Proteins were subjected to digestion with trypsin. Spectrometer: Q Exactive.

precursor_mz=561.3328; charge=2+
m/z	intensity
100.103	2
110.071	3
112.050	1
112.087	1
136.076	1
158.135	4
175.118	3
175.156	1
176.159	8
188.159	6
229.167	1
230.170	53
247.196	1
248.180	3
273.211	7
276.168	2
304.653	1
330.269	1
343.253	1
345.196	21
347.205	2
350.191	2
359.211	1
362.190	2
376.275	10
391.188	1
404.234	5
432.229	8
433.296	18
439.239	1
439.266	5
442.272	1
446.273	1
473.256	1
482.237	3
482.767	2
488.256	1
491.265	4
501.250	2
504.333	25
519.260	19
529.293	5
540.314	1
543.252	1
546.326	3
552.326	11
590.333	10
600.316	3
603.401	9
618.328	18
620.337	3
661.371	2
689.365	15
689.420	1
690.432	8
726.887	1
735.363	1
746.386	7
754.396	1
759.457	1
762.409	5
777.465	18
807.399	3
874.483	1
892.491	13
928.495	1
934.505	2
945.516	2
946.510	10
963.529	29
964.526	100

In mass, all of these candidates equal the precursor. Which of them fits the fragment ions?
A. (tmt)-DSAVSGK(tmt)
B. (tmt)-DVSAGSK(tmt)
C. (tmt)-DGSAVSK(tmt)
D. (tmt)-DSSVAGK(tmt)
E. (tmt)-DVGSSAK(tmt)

Selected: D, (tmt)-DSSVAGK(tmt). Matches among the b and y ions: 8 for A, 4 for B, 4 for C, 12 for D and 4 for E.

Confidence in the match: 0.99
Fragment ions: {"230.17": "tag ion", "504.33": "y3", "345.20": "b1", "519.26": "b3", "433.30": "y2", "618.33": "b4", "777.47": "y6", "689.37": "b5", "552.33": "parent-H2O^2", "376.28": "y1", "590.33": "a4", "603.40": "y4", "432.23": "b2", "690.43": "y5", "746.39": "b6", "404.23": "a2", "491.27": "a3", "600.32": "b4-H2O", "501.25": "b3-H2O", "661.37": "a5", "759.46": "y6-H2O"}